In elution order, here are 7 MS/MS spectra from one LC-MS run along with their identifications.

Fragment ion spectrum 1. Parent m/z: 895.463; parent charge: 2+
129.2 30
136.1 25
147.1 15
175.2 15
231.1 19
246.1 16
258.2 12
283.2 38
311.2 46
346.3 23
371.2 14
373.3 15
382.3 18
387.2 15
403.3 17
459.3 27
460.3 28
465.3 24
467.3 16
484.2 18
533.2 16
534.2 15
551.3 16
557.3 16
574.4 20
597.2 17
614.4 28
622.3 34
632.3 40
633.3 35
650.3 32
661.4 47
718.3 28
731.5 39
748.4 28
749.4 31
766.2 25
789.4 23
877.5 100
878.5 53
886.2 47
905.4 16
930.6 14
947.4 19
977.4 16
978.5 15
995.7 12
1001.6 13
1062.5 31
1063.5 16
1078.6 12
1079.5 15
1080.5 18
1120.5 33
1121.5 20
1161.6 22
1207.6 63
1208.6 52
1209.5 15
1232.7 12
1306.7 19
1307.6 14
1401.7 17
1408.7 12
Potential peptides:
  TEVDESQATKEILAQK (prob. 90%)
Share of listed intensity explained: 18%
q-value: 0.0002
Interpreted peaks: y(1)-H2O (129.2) | y(1) (147.1) | b(2) (231.1) | y(2)-NH3 (258.2) | y(3) (346.3) | y(4) (459.3) | b(5) (574.4) | b(6) (661.4) | b(7) (789.4) | precursor-H2O^2+ (886.2) | y(8) (930.6) | y(9) (1001.6)

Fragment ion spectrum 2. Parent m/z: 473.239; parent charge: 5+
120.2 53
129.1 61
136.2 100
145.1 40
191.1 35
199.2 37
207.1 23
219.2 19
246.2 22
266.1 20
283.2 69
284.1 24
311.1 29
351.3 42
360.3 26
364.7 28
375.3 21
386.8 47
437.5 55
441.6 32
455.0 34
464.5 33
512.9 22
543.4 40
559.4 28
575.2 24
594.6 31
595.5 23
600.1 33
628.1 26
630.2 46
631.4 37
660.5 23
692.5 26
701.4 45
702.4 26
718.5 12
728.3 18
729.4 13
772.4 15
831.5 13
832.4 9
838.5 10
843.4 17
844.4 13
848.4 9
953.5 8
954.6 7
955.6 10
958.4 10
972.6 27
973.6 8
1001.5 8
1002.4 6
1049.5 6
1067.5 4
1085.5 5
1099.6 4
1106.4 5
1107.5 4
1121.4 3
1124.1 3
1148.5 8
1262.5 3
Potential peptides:
  YFFNKEGDFNNLTAAAFHKK (prob. 98%)
Share of listed intensity explained: 42%
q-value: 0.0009
Interpreted peaks: immonium F (120.2) | y(1)-H2O (129.1) | immonium Y (136.2) | a(2) (283.2) | b(2) (311.1) | y(7)^2+ (386.8) | y(8)^2+ (437.5) | y(4) (559.4) | b(9)^2+ (575.2) | y(5) (630.2) | y(6) (701.4) | y(6) isotope (702.4) | y(7) (772.4) | b(14)^2+ (831.5) | y(17)^2+ (953.5) | b(8) (1001.5) | b(8) isotope (1002.4) | b(19)-H2O^2+ (1099.6) | b(9) (1148.5) | b(10) (1262.5)

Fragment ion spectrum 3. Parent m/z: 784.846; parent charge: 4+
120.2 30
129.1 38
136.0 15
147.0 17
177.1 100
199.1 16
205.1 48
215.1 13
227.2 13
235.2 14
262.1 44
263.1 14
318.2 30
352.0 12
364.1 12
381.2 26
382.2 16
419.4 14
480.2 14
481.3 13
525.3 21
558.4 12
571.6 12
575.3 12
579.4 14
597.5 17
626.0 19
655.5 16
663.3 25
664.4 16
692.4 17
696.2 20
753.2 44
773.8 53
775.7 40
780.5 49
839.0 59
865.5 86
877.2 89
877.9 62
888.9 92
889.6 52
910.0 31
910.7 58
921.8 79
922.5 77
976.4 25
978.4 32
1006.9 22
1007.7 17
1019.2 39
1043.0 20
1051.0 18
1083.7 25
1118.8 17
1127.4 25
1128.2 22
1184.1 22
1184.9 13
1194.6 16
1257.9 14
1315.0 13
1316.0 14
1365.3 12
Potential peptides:
  GFGFVDFNSEEDAKAAKEAM[+15.9949]EDGEIDGNK (prob. 99%)
Share of listed intensity explained: 38%
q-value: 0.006
Interpreted peaks: immonium F (120.2) | y(1)-H2O (129.1) | y(1) (147.0) | a(2) (177.1) | b(2) (205.1) | b(3) (262.1) | y(3) (318.2) | a(4) (381.2) | precursor-H2O^4+ (780.5) | y(23)^3+ (839.0) | y(24)^3+ (877.2) | y(9) (976.4) | y(27)^3+ (978.4) | y(19)^2+ (1019.2) | y(20)^2+ (1083.7) | y(21)^2+ (1127.4) | y(22)^2+ (1184.1) | y(11) (1194.6) | y(23)^2+ (1257.9) | y(24)^2+ (1315.0)

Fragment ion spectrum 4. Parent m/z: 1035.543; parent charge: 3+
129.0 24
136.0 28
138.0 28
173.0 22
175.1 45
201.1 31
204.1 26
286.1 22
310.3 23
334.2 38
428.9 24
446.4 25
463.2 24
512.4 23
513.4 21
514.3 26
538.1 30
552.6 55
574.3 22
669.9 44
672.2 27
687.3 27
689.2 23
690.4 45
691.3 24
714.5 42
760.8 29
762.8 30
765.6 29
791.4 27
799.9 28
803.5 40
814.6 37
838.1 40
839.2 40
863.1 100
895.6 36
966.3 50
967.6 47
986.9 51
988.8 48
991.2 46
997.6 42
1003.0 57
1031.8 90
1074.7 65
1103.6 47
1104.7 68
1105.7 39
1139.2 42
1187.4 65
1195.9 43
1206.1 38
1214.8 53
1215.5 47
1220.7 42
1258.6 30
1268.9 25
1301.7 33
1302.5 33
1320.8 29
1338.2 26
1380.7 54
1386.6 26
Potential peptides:
  GDLQSTLLEGHGTAPPDLDLSAINDKSIVK (prob. 90%)
Share of listed intensity explained: 21%
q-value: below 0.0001
Interpreted peaks: y(1)-H2O (129.0) | b(2) (173.0) | b(3) (286.1) | y(4) (446.4) | y(5) or a(6) (574.3) | y(6) (689.2) | y(7) (803.5) | y(15)^2+ (814.6) | y(16)^2+ (863.1) | y(10) or y(21)^2+ (1074.7) | y(22)^2+ (1139.2) | y(23)^2+ (1195.9) | b(14) (1380.7)

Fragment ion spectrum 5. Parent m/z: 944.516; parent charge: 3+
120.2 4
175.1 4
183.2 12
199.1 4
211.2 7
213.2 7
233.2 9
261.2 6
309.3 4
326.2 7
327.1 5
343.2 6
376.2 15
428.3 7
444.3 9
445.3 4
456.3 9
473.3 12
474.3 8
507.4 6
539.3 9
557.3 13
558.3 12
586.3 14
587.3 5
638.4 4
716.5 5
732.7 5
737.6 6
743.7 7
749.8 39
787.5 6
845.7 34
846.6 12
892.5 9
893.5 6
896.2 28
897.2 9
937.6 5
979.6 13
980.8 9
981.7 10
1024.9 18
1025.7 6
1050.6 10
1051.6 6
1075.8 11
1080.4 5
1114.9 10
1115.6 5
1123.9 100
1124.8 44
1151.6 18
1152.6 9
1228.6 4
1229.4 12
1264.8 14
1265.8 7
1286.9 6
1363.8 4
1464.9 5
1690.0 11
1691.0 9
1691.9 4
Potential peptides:
  FLDPLPTSGITPGATVLTASGQTVGKFR (prob. 99%)
Share of listed intensity explained: 57%
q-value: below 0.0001
Interpreted peaks: y(1) (175.1) | a(2) (233.2) | b(2) (261.2) | b(3) (376.2) | b(4) (473.3) | y(4) (507.4) | b(5) (586.3) | b(5) isotope (587.3) | y(23)^3+ (749.8) | y(17)^2+ (845.7) | y(8) (892.5) | y(8) isotope (893.5) | y(18)^2+ (896.2) | y(9) (979.6) | y(21)^2+ (1024.9) | y(10) (1050.6) | y(10) isotope (1051.6) | y(23)^2+ (1123.9) | y(11) (1151.6) | y(11) isotope (1152.6) | y(25)^2+ (1228.6) | y(12) (1264.8) | y(12) isotope (1265.8) | y(13) (1363.8) | y(14) (1464.9) | y(17) (1690.0) | y(17) isotope (1691.0)

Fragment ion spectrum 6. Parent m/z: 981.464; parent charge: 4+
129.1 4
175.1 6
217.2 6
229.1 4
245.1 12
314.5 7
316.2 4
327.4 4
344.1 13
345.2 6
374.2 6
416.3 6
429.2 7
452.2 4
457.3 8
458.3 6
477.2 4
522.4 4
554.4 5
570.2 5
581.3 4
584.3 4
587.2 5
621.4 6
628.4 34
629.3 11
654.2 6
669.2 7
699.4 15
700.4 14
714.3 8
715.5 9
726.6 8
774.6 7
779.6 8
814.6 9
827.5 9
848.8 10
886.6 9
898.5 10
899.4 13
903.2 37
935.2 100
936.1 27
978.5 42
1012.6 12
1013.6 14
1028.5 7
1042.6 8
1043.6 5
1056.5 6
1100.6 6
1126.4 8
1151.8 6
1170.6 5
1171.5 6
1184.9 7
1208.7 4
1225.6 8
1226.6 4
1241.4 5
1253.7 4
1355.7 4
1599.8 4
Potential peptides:
  VEEADGGLQINVDEEPFVLPPAGEM[+15.9949]EQDAQAPDLQR (prob. 90%)
Share of listed intensity explained: 43%
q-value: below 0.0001
Interpreted peaks: y(1) (175.1) | b(2) (229.1) | y(3) (416.3) | b(4) (429.2) | y(5) (628.4) | y(5) isotope (629.3) | y(6) (699.4) | y(7) (827.5) | y(16)^2+ (886.6) | y(8) (898.5) | b(9) (899.4) | y(17)^2+ (935.2) | b(10) (1012.6) | y(9) (1013.6) | b(11) (1126.4) | b(22)-H2O^2+ (1151.8) | b(12)-NH3 (1208.7) | b(12) (1225.6) | b(12) isotope (1226.6)

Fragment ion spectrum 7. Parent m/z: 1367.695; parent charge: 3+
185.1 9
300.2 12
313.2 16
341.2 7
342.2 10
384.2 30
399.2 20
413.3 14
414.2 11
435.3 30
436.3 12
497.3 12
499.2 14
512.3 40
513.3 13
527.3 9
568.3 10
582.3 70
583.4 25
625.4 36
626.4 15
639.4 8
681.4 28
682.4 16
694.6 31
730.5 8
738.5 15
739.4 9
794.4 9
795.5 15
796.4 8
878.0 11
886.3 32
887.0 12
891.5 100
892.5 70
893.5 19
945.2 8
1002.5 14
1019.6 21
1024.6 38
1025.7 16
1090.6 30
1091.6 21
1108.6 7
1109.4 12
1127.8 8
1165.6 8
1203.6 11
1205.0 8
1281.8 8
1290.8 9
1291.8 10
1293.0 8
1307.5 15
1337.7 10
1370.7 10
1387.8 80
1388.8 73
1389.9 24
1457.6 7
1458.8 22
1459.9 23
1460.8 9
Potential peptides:
  IDLAVLLGKTPSTM[+15.9949]ENDSSNLDPSQAPSLAQPLVFSNSK (prob. 99%)
Share of listed intensity explained: 74%
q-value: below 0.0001
Interpreted peaks: y(6)^2+ (341.2) | b(3) (342.2) | b(4) (413.3) | y(4) (435.3) | y(4) isotope (436.3) | b(5) (512.3) | b(5) isotope (513.3) | y(5) (582.3) | y(5) isotope (583.4) | b(6) (625.4) | b(6) isotope (626.4) | y(6) (681.4) | y(6) isotope (682.4) | y(13)^2+ (694.6) | b(7) (738.5) | b(7) isotope (739.4) | y(7) (794.4) | b(8) (795.5) | b(8) isotope (796.4) | y(17)^2+ (886.3) | y(8) (891.5) | y(8) isotope (892.5) | y(9) (1019.6) | b(10) (1024.6) | b(10) isotope (1025.7) | y(10) (1090.6) | y(10) isotope (1091.6) | b(21)^2+ (1108.6) | y(11) (1203.6) | a(13) (1281.8) | y(12) (1290.8) | b(13)-H2O or y(37)^3+ (1291.8) | y(13) (1387.8) | y(13) isotope (1388.8) | y(14) (1458.8) | y(14) isotope (1459.9)

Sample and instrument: Organism(s): Homo sapiens. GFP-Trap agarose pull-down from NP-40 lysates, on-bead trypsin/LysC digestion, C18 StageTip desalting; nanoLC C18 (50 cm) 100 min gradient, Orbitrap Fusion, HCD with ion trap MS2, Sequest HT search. The protease used was trypsin. Spectra were recorded on Orbitrap Fusion using HCD fragmentation. Expect fragment mass errors of up to 0.5 m/z.